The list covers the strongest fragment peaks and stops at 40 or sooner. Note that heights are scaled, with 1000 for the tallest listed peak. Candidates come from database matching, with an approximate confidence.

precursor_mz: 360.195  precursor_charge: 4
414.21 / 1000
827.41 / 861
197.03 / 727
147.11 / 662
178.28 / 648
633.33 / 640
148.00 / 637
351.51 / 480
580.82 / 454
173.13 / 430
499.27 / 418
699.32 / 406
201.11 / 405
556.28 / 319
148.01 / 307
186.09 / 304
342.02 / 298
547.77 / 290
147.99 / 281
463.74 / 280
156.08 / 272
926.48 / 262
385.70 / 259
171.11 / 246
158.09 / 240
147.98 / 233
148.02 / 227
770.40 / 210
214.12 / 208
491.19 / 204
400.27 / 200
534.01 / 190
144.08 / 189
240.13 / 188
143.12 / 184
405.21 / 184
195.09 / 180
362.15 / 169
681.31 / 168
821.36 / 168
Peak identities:
- y1, 147.11
- y6, 633.33
- y7, 770.40
- y7^2, 385.70
- y8, 827.41
- y8^2, 414.21
- y9, 926.48
- y9^2, 463.74
- y10^2, 499.27
- y11^2, 556.28
- b2, 171.11
- y8-18^2, 405.21
- y11-17^2, 547.77
- a2, 143.12
- int(NA-28), 158.09
- int(NA), 186.09
- int(GH), 195.09
- int(VN), 214.12
Putative IDs: {"LGGVNAVGHSRGGEK": "99%"}
Calculated monoisotopic mass: 1436.7484 Da
Bond coverage: 8 of 14
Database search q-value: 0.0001
Organism: Homo sapiens
Measured neutral mass: 1436.751 Da

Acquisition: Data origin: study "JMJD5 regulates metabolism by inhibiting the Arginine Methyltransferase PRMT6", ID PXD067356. The study covers Homo sapiens and Mus musculus. The sample: genotype: JMJD5 wild type. Digested with trypsin. Instrument and fragmentation method: Orbitrap Fusion Lumos, HCD.